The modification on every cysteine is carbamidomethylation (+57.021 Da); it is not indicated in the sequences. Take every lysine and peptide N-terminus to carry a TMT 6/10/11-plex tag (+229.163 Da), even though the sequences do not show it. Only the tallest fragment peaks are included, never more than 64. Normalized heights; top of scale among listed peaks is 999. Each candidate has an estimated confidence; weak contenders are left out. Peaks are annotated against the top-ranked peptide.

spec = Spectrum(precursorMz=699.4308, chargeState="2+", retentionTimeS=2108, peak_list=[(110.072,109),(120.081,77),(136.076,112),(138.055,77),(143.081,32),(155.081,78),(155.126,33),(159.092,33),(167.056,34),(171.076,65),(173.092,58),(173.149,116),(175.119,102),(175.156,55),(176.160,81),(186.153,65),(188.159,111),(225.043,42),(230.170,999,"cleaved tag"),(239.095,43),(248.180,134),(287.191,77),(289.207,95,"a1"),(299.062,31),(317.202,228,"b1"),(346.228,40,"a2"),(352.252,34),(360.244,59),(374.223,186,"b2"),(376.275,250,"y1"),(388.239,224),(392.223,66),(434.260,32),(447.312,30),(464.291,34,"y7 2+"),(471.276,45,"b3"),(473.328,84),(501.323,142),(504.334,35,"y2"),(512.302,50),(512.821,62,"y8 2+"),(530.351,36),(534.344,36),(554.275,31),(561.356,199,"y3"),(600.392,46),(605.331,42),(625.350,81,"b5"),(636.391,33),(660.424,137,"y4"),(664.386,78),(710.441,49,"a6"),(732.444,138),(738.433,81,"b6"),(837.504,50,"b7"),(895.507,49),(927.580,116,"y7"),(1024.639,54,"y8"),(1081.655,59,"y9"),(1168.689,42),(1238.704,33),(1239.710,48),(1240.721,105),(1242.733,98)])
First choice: SGPPGIVGQK, 0.99
Molecular formula: C57[13C]8H110N14[15N]2O17
Precursor error: +1.9 ppm
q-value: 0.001
Precursor neutral mass: 1396.847 Da
Peptide ends: one end was not made by the enzyme

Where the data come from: The sample originates from Homo sapiens. Cross-sectional case-control study comparing the corneal stroma proteome of eyes with low versus high myopia, using lenticules removed during small incision lenticule extraction surgery. Nine eyes per group were pooled into three mixtures per group, labelled with TMT and analysed together in one multiplex split into fractions; key proteins were validated by PRM. Experimental condition: run type: fraction series; material: corneal stroma tissue (surgical lenticule); clinical group: myopia; tmt channels: low myopia (3 pools) and high myopia (3 pools); fraction: fraction 11. Cleaved with trypsin. For these measurements the instrument was Q Exactive and fragmentation was done by HCD.